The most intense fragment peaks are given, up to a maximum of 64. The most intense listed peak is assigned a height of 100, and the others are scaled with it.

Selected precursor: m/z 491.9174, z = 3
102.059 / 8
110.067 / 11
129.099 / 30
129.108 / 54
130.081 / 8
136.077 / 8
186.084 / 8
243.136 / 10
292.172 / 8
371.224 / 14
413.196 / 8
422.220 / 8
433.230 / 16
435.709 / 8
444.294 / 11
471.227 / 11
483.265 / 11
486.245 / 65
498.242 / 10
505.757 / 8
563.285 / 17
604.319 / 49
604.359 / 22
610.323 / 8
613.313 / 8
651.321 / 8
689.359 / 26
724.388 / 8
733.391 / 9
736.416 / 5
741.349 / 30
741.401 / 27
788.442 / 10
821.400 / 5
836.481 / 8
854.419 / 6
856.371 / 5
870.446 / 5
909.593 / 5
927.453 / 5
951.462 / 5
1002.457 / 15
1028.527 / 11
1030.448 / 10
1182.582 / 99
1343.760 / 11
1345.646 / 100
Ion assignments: 444.294: y4 | 604.319: y5 +C[Carbamidomethyl] | 927.453: y7 +WH | 1028.527: y8 +T | 563.285: y9²⁺ +P | 1182.582: y10 +G | 1345.646: y11 +Y | 435.709: b7²⁺ | 1030.448: b8 +C[Carbamidomethyl] | 505.757: y8-H2O²⁺ | 1002.457: a8 | 486.245: precursor-NH3³⁺ | 136.077: imm(Y)
Best candidate: KYGPTWHC[Carbamidomethyl]IVGR
Probability correct: 0.99
Monoisotopic mass: 1472.7347 Da | Mass error: -2.9 ppm | Explained intensity: 49% | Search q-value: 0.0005 | Observed mass: 1472.730 Da | Order not fixed by the main ion series: W6-H7, I9-R12

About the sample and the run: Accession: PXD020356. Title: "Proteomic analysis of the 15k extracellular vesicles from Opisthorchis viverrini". The sample is from Opisthorchis viverrini. Sample details: material: extracellular vesicles pelleting at 15,000 g (microvesicles); extract: EV cargo (luminal) proteins. Proteins were subjected to digestion with trypsin. Instrument of acquisition: TripleTOF 6600.